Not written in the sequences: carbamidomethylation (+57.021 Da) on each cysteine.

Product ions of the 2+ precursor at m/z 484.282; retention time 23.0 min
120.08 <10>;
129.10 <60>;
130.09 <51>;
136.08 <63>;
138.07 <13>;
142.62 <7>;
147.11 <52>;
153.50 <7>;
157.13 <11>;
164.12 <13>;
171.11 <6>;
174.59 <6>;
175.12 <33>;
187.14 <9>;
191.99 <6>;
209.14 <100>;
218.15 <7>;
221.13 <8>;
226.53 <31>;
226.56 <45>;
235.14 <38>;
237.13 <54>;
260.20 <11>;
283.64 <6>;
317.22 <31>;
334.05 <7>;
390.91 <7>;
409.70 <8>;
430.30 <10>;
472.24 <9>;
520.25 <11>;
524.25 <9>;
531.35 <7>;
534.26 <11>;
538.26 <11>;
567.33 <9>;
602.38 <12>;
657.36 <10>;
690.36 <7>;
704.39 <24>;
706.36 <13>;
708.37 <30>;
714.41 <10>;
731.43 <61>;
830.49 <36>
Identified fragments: y1 = 147.11; y2 = 260.20; y3 = 317.22; y4 = 430.30; y5 = 531.35; y6 = 602.38; y7 = 731.43; y8 = 830.49; b2 = 237.13; b5 = 538.26; b7 = 708.37; y1-H2O = 129.10; y1-NH3 = 130.09; y7-NH3 = 714.41; b5-H2O = 520.25; b7-H2O = 690.36; a2 = 209.14; int(LG) = 171.11
Sequences that fit:
#1 HVEATLGLK 99%
Modified residues: none
Formula: C43H74N12O13
Calculated mass: 966.5498 Da
Matched intensity: 57%
From protein: Alpha-1,4 glucan phosphorylase (FOMPIDRAFT_1124792, S8FLU7)
Location: 583-591
Observed mass: 966.549 Da

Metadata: Sampled organism(s): Fomitopsis pinicola. Proteins were proteolysed with trypsin. Mass spectrometer: Orbitrap Exploris 480.